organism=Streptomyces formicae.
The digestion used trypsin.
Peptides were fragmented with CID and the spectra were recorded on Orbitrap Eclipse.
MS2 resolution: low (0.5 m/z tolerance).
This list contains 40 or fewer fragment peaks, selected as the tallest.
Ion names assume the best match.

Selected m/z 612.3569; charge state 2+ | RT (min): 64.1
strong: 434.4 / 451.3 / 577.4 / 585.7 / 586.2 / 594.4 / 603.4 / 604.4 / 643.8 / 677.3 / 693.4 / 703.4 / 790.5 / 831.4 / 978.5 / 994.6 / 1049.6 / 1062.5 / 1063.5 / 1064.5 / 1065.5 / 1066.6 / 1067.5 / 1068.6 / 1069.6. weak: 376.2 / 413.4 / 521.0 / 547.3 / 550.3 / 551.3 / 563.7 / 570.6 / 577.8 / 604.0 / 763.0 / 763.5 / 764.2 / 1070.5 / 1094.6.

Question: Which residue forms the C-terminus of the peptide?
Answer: Arginine, i.e. R.

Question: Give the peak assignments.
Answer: 677.3 is y6+, 790.5 is y7+, 434.4 is b1+, 547.3 is b2+, 604.4 is b3+, 703.4 is b4+, 831.4 is b5+, 978.5 is b6+, 1049.6 is b7+, 376.2 is y3-NH3+, 603.4 is precursor-H2O++

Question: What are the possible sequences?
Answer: [TMTpro]-ELGVQFAR
Chance of being right: 0.99